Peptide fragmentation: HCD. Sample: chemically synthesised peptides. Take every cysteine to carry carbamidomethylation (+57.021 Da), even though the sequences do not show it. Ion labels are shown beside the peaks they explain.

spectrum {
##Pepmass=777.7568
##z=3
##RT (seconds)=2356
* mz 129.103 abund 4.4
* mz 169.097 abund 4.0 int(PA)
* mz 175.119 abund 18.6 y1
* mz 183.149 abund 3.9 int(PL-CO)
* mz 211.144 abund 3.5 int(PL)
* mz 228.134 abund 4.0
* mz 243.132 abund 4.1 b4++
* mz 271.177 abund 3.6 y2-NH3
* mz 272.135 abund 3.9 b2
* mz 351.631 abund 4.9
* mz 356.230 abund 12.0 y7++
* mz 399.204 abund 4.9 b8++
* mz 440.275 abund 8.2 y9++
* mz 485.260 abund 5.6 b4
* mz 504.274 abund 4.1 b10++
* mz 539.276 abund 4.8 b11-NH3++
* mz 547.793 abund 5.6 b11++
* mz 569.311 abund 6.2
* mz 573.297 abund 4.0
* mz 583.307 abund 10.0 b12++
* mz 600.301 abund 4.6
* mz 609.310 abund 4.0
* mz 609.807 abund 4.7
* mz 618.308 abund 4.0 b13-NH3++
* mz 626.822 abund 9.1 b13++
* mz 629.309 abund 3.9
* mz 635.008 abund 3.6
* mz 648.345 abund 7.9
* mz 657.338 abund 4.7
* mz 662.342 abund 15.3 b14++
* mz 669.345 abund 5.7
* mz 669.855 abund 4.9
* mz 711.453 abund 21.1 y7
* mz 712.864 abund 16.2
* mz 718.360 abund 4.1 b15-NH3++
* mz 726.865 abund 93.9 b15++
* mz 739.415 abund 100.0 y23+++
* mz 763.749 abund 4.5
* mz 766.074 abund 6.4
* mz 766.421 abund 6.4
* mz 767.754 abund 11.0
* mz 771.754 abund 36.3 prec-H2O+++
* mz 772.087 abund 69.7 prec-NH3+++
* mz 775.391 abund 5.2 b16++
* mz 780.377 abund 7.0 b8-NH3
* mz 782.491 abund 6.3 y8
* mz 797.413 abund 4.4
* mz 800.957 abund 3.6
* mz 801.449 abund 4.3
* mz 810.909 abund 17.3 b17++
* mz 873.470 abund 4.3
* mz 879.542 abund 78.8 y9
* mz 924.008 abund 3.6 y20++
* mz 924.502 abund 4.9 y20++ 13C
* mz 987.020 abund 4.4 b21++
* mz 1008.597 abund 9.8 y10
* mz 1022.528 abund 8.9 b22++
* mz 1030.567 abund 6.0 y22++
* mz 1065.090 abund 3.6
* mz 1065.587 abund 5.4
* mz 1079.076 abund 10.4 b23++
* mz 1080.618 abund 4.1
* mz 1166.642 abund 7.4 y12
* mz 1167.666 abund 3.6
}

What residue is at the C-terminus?
The residue is arginine (R).

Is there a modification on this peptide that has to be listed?
Modifications to report: none.

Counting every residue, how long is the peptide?
Peptide length = 24 residues.

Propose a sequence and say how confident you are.
DRGRPAGSPLSASAEPAPLAAAIR 99%